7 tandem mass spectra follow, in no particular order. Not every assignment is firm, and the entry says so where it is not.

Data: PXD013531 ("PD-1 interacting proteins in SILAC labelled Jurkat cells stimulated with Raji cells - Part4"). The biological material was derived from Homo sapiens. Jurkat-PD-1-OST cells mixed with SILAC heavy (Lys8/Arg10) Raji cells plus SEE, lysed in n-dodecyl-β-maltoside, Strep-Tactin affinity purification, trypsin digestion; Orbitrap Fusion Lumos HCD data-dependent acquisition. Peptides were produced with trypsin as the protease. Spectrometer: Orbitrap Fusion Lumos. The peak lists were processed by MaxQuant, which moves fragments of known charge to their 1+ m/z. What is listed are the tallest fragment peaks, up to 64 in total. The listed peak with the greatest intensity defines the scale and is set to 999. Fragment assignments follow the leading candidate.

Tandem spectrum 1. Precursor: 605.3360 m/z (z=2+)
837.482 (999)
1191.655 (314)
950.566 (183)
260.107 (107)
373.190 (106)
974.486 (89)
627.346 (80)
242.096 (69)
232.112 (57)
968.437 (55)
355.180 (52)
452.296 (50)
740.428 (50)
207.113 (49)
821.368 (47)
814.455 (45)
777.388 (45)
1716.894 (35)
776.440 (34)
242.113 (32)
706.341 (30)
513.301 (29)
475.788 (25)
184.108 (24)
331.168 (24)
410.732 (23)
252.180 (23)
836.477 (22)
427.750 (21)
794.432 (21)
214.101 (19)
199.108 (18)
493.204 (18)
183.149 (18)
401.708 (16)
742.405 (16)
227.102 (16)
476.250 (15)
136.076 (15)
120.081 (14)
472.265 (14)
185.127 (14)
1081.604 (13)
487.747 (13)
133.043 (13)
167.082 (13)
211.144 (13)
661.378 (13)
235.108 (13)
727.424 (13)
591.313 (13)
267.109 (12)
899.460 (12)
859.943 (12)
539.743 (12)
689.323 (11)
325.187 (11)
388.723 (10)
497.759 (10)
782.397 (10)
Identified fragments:
m/z 183.149: int(LP-CO)
m/z 185.127: y1
m/z 211.144: int(LP)
m/z 232.112: a2
m/z 242.096: b2-H2O
m/z 260.107: b2
m/z 325.187: int(PLN)
m/z 355.180: b3-H2O
m/z 373.190: b3
m/z 410.732: y7-NH3++
m/z 475.788: y8++
m/z 513.301: y4
m/z 627.346: y5
m/z 740.428: y6
m/z 837.482: y7
m/z 950.566: y8
m/z 1081.604: y9
Candidate sequences:
  QMLPLNTNIR[Label:13C(6)15N(4)] | 0.99
Error: -0.0 ppm
Species: Homo sapiens

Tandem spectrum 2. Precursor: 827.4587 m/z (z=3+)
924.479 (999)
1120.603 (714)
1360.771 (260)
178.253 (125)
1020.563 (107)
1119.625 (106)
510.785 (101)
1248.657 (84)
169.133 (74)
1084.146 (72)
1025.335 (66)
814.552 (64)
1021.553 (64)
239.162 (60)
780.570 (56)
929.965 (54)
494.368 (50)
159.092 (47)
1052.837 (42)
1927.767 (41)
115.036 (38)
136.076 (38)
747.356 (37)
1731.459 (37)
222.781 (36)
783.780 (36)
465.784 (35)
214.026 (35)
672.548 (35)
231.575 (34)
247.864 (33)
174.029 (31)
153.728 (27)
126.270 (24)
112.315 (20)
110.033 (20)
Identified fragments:
m/z 159.092: W immonium
m/z 510.785: b9++
m/z 924.479: y8
m/z 1020.563: b9
m/z 1119.625: b10
m/z 1120.603: y10
m/z 1248.657: y12
m/z 1360.771: b13
Candidate sequences:
  K[Label:13C(6)15N(2)]TDPWSLLAVLGAPVPSDLQAQR[Label:13C(6)15N(4)] | 0.60
  something else | 0.40

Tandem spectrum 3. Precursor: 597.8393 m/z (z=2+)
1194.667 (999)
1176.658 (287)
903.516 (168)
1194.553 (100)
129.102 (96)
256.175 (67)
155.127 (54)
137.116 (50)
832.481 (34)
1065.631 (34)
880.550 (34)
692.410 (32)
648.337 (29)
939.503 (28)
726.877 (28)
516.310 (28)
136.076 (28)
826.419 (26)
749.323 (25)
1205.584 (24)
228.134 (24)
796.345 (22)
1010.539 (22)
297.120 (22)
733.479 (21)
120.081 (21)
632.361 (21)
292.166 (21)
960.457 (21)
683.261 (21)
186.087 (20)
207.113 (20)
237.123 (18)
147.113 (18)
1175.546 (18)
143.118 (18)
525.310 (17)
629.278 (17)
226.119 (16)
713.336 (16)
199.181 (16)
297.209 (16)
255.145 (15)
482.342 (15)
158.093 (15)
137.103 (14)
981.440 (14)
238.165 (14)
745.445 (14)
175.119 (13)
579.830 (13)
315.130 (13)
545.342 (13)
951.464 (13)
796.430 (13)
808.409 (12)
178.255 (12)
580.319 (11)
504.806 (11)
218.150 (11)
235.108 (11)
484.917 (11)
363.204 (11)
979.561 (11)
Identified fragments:
m/z 120.081: F immonium
m/z 137.116: y1-H2O
m/z 155.127: y1
m/z 238.165: y2-H2O
m/z 256.175: y2
m/z 297.120: b3-H2O
m/z 315.130: b3
m/z 482.342: y4
m/z 504.806: y8++
m/z 713.336: b6
m/z 733.479: y6
m/z 808.409: b7-H2O
m/z 826.419: b7
m/z 880.550: y7
m/z 939.503: b8
m/z 1065.631: y9
m/z 1194.667: p
Candidate sequences:
  EGQFK[Label:13C(6)15N(2)]DIITK[Label:13C(6)15N(2)] | 0.90
Error: +1.1 ppm

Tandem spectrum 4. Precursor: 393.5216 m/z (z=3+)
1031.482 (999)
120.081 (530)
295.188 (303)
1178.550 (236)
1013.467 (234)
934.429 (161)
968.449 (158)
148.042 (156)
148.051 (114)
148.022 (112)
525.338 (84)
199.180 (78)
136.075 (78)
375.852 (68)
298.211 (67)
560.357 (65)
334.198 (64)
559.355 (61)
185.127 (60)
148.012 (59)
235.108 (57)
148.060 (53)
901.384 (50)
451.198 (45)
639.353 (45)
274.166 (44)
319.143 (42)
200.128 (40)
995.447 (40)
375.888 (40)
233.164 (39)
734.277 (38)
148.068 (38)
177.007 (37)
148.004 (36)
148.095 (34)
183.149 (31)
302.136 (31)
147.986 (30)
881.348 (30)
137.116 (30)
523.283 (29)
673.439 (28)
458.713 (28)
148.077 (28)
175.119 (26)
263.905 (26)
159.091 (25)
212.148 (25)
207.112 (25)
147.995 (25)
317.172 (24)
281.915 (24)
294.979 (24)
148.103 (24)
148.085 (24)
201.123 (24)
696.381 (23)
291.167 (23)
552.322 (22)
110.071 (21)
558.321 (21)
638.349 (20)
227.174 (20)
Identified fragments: none made
Candidate sequences: none found

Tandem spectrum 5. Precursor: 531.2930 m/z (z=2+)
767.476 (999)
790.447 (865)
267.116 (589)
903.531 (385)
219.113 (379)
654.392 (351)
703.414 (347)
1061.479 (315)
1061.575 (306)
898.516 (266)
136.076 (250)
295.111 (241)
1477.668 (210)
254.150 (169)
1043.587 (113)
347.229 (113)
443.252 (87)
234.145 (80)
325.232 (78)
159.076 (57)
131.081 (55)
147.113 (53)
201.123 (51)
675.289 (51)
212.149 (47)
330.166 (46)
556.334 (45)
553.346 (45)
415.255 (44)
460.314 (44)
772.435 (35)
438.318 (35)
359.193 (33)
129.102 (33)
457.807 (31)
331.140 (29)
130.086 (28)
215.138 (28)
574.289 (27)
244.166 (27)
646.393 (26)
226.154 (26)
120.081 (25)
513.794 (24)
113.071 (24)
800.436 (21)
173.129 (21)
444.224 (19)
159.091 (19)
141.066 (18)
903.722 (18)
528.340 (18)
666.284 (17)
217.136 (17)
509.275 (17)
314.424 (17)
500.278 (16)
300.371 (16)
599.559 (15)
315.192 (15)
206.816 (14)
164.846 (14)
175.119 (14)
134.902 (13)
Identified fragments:
m/z 136.076: Y immonium
m/z 212.149: y2
m/z 267.116: a2
m/z 295.111: b2
m/z 325.232: y3
m/z 330.166: int(ITD)
m/z 438.318: y4
m/z 443.252: int(ITDI)
m/z 553.346: y5
m/z 654.392: y6
m/z 767.476: y7
m/z 898.516: y8
m/z 1061.575: p
Candidate sequences:
  YMITDIIGK[Label:13C(6)15N(2)] | 0.99
Error: -0.3 ppm
Species: Homo sapiens

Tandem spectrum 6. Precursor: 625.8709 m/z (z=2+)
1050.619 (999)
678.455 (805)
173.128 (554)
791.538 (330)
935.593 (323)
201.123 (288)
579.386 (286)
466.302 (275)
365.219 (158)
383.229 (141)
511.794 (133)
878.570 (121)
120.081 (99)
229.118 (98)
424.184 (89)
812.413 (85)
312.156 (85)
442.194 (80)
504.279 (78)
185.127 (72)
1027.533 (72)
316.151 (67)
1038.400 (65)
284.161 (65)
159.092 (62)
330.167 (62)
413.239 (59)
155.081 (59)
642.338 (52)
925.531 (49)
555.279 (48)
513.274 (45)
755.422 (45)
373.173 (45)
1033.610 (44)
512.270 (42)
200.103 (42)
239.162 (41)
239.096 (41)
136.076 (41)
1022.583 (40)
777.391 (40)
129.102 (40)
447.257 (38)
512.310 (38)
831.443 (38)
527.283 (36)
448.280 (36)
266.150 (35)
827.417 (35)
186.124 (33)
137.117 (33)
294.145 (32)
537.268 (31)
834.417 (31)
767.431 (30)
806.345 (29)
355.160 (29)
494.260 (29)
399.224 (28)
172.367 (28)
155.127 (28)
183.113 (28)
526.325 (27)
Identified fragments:
m/z 173.128: a2
m/z 183.113: b2-H2O
m/z 185.127: y1
m/z 201.123: b2
m/z 229.118: int(ID)
m/z 316.151: b3
m/z 355.160: b4-H2O
m/z 373.173: b4
m/z 442.194: b5-H2O
m/z 466.302: y4
m/z 555.279: b6-H2O
m/z 579.386: y5
m/z 678.455: y6
m/z 767.431: b8-H2O
m/z 791.538: y7
m/z 878.570: y8
m/z 935.593: y9
m/z 1050.619: y10
Candidate sequences:
  SIDGSIVLPLAR[Label:13C(6)15N(4)] | 0.99
Error: +0.2 ppm
Species: Homo sapiens

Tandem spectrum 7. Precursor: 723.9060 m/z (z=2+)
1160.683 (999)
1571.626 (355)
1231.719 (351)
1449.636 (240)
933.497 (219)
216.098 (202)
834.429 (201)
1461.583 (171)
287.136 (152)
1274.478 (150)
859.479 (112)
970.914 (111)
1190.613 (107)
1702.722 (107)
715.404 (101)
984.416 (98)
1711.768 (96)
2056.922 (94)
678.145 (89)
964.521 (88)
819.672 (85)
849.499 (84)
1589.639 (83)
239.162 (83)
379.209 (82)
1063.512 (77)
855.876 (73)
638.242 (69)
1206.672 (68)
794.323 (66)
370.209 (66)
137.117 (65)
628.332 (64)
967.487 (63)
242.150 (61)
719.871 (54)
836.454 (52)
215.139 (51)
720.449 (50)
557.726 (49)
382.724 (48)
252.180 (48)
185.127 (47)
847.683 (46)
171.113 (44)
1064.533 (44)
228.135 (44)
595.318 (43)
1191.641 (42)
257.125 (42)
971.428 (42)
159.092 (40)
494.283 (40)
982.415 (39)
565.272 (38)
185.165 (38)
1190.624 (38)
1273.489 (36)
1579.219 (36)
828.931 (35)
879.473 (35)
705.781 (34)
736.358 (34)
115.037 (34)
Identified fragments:
m/z 137.117: y1-H2O
m/z 216.098: b2
m/z 252.180: y2
m/z 287.136: b3
m/z 494.283: y4
m/z 715.404: p-NH3++
m/z 720.449: y6
m/z 849.499: y7
m/z 1160.683: y10
m/z 1231.719: y11
Candidate sequences:
  SQAPTLELLQNPK[Label:13C(6)15N(2)] | 0.99
Error: +0.3 ppm
Species: Homo sapiens